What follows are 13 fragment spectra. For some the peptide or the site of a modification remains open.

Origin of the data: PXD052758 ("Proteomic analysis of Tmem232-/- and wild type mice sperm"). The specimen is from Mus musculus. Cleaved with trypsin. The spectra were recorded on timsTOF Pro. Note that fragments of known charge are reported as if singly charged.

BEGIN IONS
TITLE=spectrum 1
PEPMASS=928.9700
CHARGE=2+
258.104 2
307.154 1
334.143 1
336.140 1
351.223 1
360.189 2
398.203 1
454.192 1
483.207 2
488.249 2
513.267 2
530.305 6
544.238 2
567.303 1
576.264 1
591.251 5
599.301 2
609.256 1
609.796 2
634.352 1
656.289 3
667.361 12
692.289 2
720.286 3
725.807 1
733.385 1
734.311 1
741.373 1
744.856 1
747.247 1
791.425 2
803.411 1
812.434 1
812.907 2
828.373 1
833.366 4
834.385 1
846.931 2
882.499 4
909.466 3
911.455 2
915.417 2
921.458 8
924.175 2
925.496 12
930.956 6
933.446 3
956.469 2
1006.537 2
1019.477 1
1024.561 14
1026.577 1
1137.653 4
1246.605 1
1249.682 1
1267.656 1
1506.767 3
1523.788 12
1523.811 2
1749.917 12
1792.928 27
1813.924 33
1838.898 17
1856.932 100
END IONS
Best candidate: M(+15.99)SVQEEIVSK(+43.01)HNQLR (confidence 90%)
Modifications: oxidation on M1 and carbamylation on K10
Share of listed intensity explained: 54%
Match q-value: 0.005
Protein: Cysteine-rich secretory protein 1 (Crisp1, Q03401)
Position in protein: 36-50
Order not shown by the fragments: M1-V3, Q4-E5, N12-R15
Explained peaks:
* 334.143 = b3
* 398.203 = b4-CH4SO
* 530.305 = y4
* 591.251 = b5
* 656.289 = b6-CH4SO
* 667.361 = y5
* 692.289 = a6
* 720.286 = b6
* 803.411 = y13-NH3^2+
* 833.366 = b7
* 846.931 = y14-NH3^2+
* 915.417 = b8-NH3
* 925.496 = y7
* 1019.477 = b9
* 1024.561 = y8
* 1137.653 = y9
* 1249.682 = y10-NH3
* 1506.767 = y12-NH3
* 1523.788 = y12
* 1856.932 = p

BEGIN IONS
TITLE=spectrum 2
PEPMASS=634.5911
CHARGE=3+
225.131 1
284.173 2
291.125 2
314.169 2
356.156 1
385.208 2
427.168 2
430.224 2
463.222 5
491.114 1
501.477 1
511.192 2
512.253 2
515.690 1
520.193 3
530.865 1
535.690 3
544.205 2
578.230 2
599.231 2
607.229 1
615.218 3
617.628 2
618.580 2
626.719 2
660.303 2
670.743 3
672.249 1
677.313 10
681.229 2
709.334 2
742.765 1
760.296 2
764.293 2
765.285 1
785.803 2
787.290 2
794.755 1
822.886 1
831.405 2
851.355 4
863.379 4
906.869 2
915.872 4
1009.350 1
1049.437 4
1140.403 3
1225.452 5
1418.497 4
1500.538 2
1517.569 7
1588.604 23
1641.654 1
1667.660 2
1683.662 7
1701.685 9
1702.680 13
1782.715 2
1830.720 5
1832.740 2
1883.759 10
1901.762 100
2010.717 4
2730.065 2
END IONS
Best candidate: AELAVSEDGEGEDVSNSR + a calcium ion in place of two protons (+37.947 Da) (site open) (confidence 90%)
Protein: Serine (or cysteine) peptidase inhibitor, clade A (alpha-1 antiproteinase, antitrypsin), member 16 (Serpina16, D3Z660)
Position in protein: 353-370
Explained peaks:
* 314.169 = b3
* 385.208 = b4
* 463.222 = y4
* 515.690 = y9^2+
* 535.690 = y10-NH3^2+
* 544.205 = y10^2+
* 660.303 = y6-NH3
* 677.313 = y6
* 785.803 = y15-H2O^2+
* 851.355 = y16^2+
* 863.379 = y8
* 906.869 = y17-H2O^2+
* 915.872 = y17^2+
* 1225.452 = b12
* 1418.497 = y13
* 1500.538 = y14-NH3
* 1517.569 = y14
* 1588.604 = y15
* 1683.662 = y16-H2O
* 1701.685 = y16
* 1702.680 = y16 M+1
* 1830.720 = y17
* 1901.762 = p

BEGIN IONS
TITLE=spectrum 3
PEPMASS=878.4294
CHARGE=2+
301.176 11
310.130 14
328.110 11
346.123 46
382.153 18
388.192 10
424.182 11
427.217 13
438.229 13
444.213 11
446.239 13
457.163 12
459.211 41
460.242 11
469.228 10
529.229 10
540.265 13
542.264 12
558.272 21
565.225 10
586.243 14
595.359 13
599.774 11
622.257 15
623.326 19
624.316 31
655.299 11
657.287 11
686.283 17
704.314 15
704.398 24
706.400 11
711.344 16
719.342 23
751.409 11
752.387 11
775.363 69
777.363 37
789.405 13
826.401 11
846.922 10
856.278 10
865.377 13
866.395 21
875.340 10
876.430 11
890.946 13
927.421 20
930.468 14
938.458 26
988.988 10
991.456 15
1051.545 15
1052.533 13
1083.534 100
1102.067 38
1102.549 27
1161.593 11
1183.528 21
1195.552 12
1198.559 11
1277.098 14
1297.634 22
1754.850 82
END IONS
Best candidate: N(+0.98)TELVDPSFQWHGPK (confidence 65%) or other (confidence 35%)
Explained peaks:
* 328.110 = b3-H2O
* 346.123 = b3
* 459.211 = b4
* 540.265 = b5-H2O
* 542.264 = y9^2+
* 558.272 = b5
* 599.774 = y10^2+
* 624.316 = y5
* 655.299 = b6-H2O
* 752.387 = y6
* 1083.534 = y9
* 1198.559 = y10
* 1297.634 = y11

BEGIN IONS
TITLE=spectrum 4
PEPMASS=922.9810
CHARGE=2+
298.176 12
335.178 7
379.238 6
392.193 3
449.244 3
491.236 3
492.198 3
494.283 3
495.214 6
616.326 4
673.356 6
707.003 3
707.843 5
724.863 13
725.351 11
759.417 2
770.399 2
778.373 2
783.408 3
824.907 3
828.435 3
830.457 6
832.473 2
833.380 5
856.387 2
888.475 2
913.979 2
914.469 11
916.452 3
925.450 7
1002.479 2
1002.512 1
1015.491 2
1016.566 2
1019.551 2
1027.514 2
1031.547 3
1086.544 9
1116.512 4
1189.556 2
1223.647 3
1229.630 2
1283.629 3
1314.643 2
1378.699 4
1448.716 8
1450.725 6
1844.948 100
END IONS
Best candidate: (+26.02)-VATVPQHATSGPGPADVSK (confidence 90%)
Modifications: an acetaldehyde adduct on the N-terminus
Share of listed intensity explained: 63%
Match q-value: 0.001
Protein: Filamin-A (Flna, Q8BTM8)
Position in protein: 2541-2559
Order not shown by the fragments: V1-A2, P5-H7, S10-G11, P14-K19
Explained peaks:
* 298.176 = b3
* 379.238 = b4-H2O
* 616.326 = y6
* 673.356 = y7
* 724.863 = y15^2+
* 759.417 = b7
* 770.399 = y8
* 824.907 = y17^2+
* 830.457 = b8
* 913.979 = p-H2O^2+
* 914.469 = y10
* 1015.491 = y11
* 1086.544 = y12
* 1229.630 = b13
* 1448.716 = y15
* 1844.948 = p

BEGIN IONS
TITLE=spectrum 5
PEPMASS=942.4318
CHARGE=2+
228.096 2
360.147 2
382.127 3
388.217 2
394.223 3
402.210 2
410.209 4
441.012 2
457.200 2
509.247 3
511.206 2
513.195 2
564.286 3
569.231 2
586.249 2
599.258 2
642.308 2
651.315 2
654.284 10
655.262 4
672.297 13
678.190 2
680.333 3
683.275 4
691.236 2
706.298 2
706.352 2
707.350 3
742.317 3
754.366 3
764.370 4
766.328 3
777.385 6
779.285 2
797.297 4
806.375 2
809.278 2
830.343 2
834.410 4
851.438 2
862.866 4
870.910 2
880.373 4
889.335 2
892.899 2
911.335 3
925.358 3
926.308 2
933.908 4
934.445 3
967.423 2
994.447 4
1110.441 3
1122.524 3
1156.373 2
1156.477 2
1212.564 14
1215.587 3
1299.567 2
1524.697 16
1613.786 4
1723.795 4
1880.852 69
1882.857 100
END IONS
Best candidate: no reliable match

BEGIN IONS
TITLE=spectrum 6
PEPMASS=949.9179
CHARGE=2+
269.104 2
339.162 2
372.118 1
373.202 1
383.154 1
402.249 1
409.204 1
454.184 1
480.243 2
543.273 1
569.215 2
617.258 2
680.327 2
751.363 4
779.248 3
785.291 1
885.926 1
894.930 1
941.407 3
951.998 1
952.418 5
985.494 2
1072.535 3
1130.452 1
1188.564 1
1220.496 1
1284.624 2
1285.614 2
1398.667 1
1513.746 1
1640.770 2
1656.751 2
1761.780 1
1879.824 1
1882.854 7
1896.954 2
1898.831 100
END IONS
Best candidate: HMNADTDYSIAEAAFN(+0.98)K (confidence 85%) or other (confidence 15%)
Modifications: deamidation on N16
Share of listed intensity explained: 73%
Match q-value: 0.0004
Protein: Maltose/maltodextrin-binding periplasmic protein (malE, P0AEX9)
Position in protein: 229-245
Order not shown by the fragments: T6-D7, Y8-I10, E12-A13, F15-K17
Explained peaks:
* 269.104 = b2
* 383.154 = b3
* 409.204 = y3
* 454.184 = b4
* 480.243 = y4
* 569.215 = b5
* 680.327 = y6
* 751.363 = y7
* 785.291 = b7
* 941.407 = p-NH3^2+
* 1130.452 = b10-H2O
* 1761.780 = y16
* 1898.831 = p

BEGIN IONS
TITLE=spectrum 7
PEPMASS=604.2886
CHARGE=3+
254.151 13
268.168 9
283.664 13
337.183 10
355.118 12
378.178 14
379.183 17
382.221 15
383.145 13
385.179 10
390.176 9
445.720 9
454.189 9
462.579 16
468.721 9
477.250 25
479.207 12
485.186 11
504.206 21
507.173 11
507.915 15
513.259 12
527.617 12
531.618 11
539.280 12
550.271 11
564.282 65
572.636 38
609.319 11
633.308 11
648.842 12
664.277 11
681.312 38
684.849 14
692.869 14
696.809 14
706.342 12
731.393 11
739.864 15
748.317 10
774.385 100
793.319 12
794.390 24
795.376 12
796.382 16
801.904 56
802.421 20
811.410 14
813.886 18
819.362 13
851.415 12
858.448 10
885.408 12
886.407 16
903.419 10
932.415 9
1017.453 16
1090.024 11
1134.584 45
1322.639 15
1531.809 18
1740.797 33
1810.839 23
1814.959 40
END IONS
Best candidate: ANLMHNLGGEE(-18.01)VSVAC(+57.02)K (confidence 70%) or ANLMHNLGGE(-18.01)EVSVAC(+57.02)K (confidence 15%) or other (confidence 15%)
Localization is not certain.
Protein: Alpha-2-HS-glycoprotein (Ahsg, P29699)
Position in protein: 232-248
Explained peaks (top candidate):
* 378.178 = y3
* 379.183 = y7-NH3^2+
* 383.145 = internal MHN
* 445.720 = b9-H2O^2+
* 477.250 = y4
* 564.282 = y5
* 664.277 = b6-NH3
* 681.312 = b6
* 774.385 = y7
* 794.390 = b7
* 851.415 = b8
* 885.408 = y8-H2O
* 886.407 = y8-NH3
* 903.419 = y8
* 1017.453 = y10
* 1810.839 = p

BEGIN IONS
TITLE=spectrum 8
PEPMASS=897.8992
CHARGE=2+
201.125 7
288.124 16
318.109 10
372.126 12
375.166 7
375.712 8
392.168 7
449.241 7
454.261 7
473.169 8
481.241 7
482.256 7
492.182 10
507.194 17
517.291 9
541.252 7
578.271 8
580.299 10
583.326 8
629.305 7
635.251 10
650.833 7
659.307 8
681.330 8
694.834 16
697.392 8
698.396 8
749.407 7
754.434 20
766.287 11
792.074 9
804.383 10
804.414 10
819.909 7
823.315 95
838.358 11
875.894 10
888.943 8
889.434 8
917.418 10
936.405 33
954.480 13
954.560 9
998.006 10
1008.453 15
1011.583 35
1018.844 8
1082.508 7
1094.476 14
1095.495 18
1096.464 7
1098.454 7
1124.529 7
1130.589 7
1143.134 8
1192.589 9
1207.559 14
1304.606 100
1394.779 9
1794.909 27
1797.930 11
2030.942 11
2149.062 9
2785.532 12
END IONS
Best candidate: EMETPLSALGMQN(+0.98)GC(+57.02)R (confidence 99%)
Modifications: deamidation on N13 and carbamidomethylation on C15
Share of listed intensity explained: 37%
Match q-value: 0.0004
Protein: BAG family molecular chaperone regulator 1 (Bag1, Q60739)
Position in protein: 209-224
Order not shown by the fragments: E1-T4, S7-A8, G14-R16
Explained peaks:
* 372.126 = b3-H2O
* 392.168 = y3
* 473.169 = b4-H2O
* 507.194 = y4
* 635.251 = y5
* 766.287 = y6
* 823.315 = y7
* 936.405 = y8
* 1094.476 = y10
* 1207.559 = y11
* 1304.606 = y12

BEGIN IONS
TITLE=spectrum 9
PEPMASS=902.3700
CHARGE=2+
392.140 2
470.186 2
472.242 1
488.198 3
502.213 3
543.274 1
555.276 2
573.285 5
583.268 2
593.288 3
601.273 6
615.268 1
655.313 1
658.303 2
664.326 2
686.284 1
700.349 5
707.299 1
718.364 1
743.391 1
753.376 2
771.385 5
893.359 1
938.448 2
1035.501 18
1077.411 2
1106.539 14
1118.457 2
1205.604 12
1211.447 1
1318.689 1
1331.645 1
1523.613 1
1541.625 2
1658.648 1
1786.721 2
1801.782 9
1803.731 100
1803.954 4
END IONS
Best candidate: none found

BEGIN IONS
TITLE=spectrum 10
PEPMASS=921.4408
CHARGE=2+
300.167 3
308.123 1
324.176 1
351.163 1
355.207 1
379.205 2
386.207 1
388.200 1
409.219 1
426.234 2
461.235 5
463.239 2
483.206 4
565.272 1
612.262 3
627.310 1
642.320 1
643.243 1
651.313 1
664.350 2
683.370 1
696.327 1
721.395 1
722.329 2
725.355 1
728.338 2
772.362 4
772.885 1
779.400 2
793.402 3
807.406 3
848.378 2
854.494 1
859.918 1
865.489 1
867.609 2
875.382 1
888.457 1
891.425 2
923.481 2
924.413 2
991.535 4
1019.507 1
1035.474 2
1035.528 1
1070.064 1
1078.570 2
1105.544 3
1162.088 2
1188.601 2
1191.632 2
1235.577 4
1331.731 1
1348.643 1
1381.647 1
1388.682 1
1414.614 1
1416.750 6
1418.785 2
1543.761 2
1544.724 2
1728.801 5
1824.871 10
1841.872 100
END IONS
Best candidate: LWSGYSLLYFEGQEK plus a sodium ion in place of a proton (+21.982 Da), site not determined (confidence 40%) or other (confidence 60%)
Explained peaks:
* 300.167 = b2
* 386.207 = y3-H2O
* 461.235 = y4
* 612.262 = y5
* 728.338 = y12^2+
* 807.406 = b7
* 1035.474 = y8
* 1235.577 = y10
* 1381.647 = b11
* 1728.801 = y14
* 1841.872 = p

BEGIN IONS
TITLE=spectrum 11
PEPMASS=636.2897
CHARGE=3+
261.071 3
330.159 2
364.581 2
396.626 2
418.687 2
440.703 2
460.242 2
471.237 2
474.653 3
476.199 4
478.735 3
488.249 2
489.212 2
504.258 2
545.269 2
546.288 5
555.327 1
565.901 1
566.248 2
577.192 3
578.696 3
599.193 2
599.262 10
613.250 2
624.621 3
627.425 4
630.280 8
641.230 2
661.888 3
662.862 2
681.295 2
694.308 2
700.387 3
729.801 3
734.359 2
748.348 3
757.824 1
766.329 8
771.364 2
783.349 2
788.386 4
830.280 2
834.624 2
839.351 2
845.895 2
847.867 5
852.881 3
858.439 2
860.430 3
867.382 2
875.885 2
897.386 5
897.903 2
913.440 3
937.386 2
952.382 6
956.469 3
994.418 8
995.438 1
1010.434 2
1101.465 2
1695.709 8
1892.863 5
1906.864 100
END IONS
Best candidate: IVYGHLDDPANQEIER with a calcium ion in place of two protons (+37.947 Da) (unlocalised) (confidence 40%) or other (confidence 60%)
Explained peaks:
* 418.687 = b7^2+
* 476.199 = b8^2+
* 478.735 = y8^2+
* 546.288 = y4
* 630.280 = p-H2O^3+
* 681.295 = b12^2+
* 757.824 = y13-NH3^2+
* 766.329 = y13^2+
* 771.364 = y6-NH3
* 788.386 = y6
* 839.351 = y14-NH3^2+
* 847.867 = y14^2+
* 897.386 = y15^2+
* 956.469 = y8
* 1101.465 = b10-H2O
* 1906.864 = p

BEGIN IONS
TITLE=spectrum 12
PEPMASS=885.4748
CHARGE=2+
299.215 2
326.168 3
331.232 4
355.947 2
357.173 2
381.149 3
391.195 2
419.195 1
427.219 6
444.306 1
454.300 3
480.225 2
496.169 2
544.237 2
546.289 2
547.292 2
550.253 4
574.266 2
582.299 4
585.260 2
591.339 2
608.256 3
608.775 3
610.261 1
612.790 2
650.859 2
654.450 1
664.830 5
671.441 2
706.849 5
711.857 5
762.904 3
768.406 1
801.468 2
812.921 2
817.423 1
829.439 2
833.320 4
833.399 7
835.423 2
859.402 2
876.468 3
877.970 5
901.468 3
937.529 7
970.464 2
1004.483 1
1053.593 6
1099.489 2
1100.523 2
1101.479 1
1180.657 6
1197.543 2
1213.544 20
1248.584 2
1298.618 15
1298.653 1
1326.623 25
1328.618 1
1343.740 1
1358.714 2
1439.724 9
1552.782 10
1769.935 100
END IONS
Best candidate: (+26.02)-LGETYKDHENIIIAK (confidence 85%) or other (confidence 15%)
Modifications: an acetaldehyde adduct on the N-terminus
Share of listed intensity explained: 67%
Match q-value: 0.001
Protein: Protein disulfide-isomerase (P4hb, P09103)
Position in protein: 412-426
Order not shown by the fragments: L1-E3, K6-D7, A14-K15
Explained peaks:
* 326.168 = b3
* 331.232 = y3
* 357.173 = internal ENI
* 381.149 = internal HEN
* 427.219 = b4
* 454.300 = internal NIII
* 550.253 = b9^2+
* 671.441 = y6
* 711.857 = b12-NH3^2+
* 833.399 = b7
* 876.468 = p-H2O^2+
* 937.529 = y8
* 970.464 = b8
* 1099.489 = b9
* 1180.657 = y10
* 1213.544 = b10
* 1326.623 = b11
* 1343.740 = y11
* 1439.724 = b12
* 1552.782 = b13
* 1769.935 = p

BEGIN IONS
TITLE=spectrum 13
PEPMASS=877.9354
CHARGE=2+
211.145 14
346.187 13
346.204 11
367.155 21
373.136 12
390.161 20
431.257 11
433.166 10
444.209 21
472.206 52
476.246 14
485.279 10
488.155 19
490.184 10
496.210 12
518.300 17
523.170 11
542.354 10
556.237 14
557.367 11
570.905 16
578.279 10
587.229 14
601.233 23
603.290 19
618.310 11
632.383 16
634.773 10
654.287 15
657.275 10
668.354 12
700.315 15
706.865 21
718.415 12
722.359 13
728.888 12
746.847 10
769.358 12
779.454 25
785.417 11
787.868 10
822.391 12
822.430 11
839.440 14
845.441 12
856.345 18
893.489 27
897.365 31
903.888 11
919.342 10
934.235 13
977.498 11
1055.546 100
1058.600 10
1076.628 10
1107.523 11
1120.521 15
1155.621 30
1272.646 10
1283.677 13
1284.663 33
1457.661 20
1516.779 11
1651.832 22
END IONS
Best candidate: none found